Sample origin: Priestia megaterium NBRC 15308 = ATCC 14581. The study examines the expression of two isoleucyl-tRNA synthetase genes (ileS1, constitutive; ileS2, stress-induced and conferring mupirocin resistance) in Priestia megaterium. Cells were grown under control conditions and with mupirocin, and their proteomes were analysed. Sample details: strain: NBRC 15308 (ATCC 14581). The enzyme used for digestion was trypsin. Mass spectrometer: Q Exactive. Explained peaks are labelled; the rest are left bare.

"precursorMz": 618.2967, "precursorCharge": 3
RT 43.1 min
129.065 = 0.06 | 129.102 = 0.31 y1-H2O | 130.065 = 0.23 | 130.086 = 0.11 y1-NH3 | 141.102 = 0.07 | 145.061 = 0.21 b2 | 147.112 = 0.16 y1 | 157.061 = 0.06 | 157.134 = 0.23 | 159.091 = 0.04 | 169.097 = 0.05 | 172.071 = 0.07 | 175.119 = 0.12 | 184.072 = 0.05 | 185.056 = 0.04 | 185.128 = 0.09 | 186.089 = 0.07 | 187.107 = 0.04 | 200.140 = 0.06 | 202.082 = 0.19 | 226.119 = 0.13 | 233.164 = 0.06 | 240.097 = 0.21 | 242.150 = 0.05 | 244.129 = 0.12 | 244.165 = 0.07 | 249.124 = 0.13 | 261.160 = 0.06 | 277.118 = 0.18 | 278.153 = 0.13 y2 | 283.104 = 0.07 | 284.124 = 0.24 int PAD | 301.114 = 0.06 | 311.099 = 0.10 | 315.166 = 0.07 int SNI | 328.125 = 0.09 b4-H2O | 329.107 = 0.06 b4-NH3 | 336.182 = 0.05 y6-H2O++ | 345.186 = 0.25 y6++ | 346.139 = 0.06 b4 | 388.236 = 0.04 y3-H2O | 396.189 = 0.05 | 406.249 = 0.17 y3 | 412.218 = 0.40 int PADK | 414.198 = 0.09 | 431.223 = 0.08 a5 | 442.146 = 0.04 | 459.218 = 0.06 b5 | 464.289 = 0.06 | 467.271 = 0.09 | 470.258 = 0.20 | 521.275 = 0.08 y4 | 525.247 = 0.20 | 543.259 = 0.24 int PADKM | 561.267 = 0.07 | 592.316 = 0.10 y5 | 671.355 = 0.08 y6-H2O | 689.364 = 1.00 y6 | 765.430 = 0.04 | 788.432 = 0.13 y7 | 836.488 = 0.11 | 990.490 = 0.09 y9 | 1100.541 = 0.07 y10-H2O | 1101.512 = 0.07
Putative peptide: SGSNIFEQSDVPADKMK, probability 99%
Modified residues: none
Molecular formula: C78H125N21O29S
Precursor error: +0.5 ppm
Matched intensity: 53%
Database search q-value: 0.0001
Taxon: Priestia megaterium
Precursor neutral mass: 1851.868 Da
Order taken from the database: S1-G2, S3-N4, F6-Q8, S9-D10